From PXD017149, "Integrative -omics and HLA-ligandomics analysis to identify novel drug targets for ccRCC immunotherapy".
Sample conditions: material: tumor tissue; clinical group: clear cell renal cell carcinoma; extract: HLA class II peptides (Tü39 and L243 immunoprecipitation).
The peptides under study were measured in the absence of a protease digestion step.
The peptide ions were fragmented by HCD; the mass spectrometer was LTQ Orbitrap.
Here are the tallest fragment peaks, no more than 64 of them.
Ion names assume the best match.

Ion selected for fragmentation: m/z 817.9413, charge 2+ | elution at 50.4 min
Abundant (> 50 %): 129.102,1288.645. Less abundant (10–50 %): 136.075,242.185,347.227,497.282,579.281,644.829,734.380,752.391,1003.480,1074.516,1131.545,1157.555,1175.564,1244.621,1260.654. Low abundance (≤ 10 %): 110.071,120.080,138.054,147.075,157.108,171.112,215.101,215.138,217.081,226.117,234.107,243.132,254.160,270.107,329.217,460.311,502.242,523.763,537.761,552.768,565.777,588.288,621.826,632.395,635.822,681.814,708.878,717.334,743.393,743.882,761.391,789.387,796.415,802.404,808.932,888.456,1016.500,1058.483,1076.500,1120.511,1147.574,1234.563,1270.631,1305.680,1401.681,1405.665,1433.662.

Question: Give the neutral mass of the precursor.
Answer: Neutral mass = 2 × (m/z − 1.00728) = 1633.868 Da.

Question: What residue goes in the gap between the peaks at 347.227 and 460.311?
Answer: The peaks are 113.084 apart, matching leucine or isoleucine (L/I) with residue mass 113.084.

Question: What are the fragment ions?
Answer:
imm(Y)	136.075
int(VD)	215.101
int(TL)	215.138
int(LK)	242.185
b2	254.160
y3-H2O	329.217
y3	347.227
y4	460.311
b4	497.282
b8²⁺	502.242
b9²⁺	537.761
b10-H2O²⁺	579.281
b10²⁺	588.288
y6	632.395
b11-H2O²⁺	635.822
b11²⁺	644.829
b12²⁺	708.878
b13-H2O²⁺	743.393
b13-NH3²⁺	743.882
b13²⁺	752.391
a6	761.391
b6	789.387
precursor-H2O²⁺	808.932
b7	888.456
b8	1003.480
b9	1074.516
a10	1147.574
b10-H2O	1157.555
b10	1175.564
a11	1260.654
b11-H2O	1270.631
b11	1288.645

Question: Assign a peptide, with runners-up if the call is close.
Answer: RPKDYEVDATLKSL
How sure: very high, 99%

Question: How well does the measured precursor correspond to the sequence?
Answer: We calculate m/z 817.9410, so the error is +0.3 ppm.

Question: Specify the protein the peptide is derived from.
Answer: Collagen alpha-2(I) chain (COL1A2, P08123), residues 1129 to 1142.

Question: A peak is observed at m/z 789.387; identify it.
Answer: The signal at m/z 789.387 is annotated b6: the first 6 residues (RPKDYE), charge 1+.

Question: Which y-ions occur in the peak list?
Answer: y3, y4 and y6.